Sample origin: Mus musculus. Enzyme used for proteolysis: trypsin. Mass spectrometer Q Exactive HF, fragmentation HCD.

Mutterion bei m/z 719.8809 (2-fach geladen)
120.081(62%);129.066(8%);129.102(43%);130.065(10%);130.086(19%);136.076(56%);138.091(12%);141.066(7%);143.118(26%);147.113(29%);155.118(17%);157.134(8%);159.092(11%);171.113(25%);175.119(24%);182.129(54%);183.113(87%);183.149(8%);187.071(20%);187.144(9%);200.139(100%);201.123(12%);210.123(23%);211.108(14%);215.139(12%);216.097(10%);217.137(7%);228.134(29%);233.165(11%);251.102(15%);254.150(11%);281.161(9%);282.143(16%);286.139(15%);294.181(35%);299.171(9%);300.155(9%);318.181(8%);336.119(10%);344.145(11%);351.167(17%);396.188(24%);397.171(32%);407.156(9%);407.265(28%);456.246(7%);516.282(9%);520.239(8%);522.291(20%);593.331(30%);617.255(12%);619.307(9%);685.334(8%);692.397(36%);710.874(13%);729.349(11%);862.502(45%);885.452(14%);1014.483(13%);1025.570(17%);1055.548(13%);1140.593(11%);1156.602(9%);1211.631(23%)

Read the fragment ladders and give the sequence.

The neutral mass calculated from the precursor m/z 719.8809 and charge 2+ is 1437.747 Da.

The y ladder begins at 19.018 (water plus a proton) and is read from the C-terminus:
y1 147.113: +128.095 = K
y2 294.181: +147.068 = F
y3 407.265: +113.084 = L/I
y4 522.291: +115.026 = D
y5 593.331: +71.040 = A
y6 692.397: +99.066 = V
y8 862.502: +170.105 = a gap that could be A + V, or G + L/I
y9 1025.570: +163.068 = Y
y10 1140.593: +115.023 = D
y11 1211.631: +71.038 = A
From the last y ion up to MH+: 227.12 = a gap that could be A + R, or L/I + N, or Q + V

Start at 1.007 (a proton) and follow the b series from the N-terminus:
b2 228.134: +227.127 = a gap that could be A + R, or L/I + N, or Q + V
b3 299.171: +71.037 = A

So far the sequence reads <227.127>ADY<170.105>VADLFK, with masses in place of the unread parts. L stands for leucine or isoleucine, which have the same mass.

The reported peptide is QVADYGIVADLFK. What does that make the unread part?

QV weighs 227.127, for the gap of 227.127.
GI weighs 170.106, for the gap of 170.105.
Total: 1437.750 Da calculated, 1437.747 Da from the precursor.

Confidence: 0.99
Annotation:
mz,ion
200.14,a2
120.08,imm F
136.08,imm Y
862.50,y8
129.10,y1-H2O
692.40,y6
294.18,y2
397.17,b4-NH3
593.33,y5
147.11,y1
228.13,b2
407.27,y3
143.12,internal-VA-CO
171.11,internal-VA
396.19,b4-H2O
210.12,b2-H2O
1211.63,y11
187.07,internal-AD
522.29,y4
130.09,y1-NH3
1025.57,y9
282.14,b3-NH3
286.14,internal-VAD
211.11,b2-NH3
1014.48,b10-H2O
710.87,precursor-H2O++
617.26,b6-NH3
1140.59,y10
729.35,b7-H2O
336.12,internal-DYG
407.16,internal-ADYG
281.16,b3-H2O
300.16,internal-ADL
299.17,b3